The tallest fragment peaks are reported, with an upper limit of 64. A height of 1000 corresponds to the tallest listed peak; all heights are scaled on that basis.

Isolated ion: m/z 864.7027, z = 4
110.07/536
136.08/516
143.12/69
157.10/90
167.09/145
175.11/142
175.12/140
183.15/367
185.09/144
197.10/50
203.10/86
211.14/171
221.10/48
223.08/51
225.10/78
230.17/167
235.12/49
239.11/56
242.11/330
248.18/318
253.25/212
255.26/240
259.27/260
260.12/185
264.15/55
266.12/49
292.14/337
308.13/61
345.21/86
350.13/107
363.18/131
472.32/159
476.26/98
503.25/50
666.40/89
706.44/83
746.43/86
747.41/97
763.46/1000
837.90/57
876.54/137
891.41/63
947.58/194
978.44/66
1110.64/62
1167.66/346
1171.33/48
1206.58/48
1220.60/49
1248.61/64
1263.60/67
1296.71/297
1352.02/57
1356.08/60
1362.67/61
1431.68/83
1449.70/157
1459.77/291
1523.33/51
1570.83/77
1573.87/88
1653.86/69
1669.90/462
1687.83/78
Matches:
#1 (tmt)-TTGIVMDSGDGVSHTVPIYEGYALPH(cam)AILR (fairly confident)
Mass error: +1.7 ppm
Share of listed intensity explained: 67%
Backbone bonds with an ion: 16 of 29
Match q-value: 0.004
Species: Mytilus galloprovincialis
Observed mass: 3454.782 Da
Residues the ladder does not order: T1-D10, H14-T15, P17-I18, A27-L29
Marked peaks:
110.07 → H immonium
136.08 → Y immonium
157.10 → int. GV
175.12 → y(1)
183.15 → int. PI-CO
197.10 → int. SH-CO
211.14 → int. PI
221.10 → int. HT-H2O
225.10 → int. SH
230.17 → tag ion
239.11 → int. HT
264.15 → int. PH(cam)-CO
266.12 → int. H(cam)A
292.14 → int. PH(cam)
350.13 → int. YEG
363.18 → int. PH(cam)A
472.32 → y(4)
476.26 → int. ALPH(cam)
503.25 → int. PIYE
666.40 → y(5)
746.43 → y(6)-NH3
763.46 → y(6)
876.54 → y(7)
947.58 → y(8)
1110.64 → y(9)
1167.66 → y(10)
1206.58 → b(10)
1263.60 → b(11)
1296.71 → y(11)
1362.67 → b(12)
1431.68 → b(13)-H2O
1449.70 → b(13)
1459.77 → y(12)
1669.90 → y(14)
1687.83 → b(15)

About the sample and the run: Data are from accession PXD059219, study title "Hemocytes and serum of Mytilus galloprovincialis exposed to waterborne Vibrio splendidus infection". Organism(s): Mytilus galloprovincialis. Experimental condition: run type: fraction series; material: hemocytes; tmt mix: 5 control and 5 Vibrio splendidus infected pools; fraction: high pH fraction 5. The peptides result from digestion with trypsin. The mass spectrometer used for acquisition was LTQ Orbitrap Elite.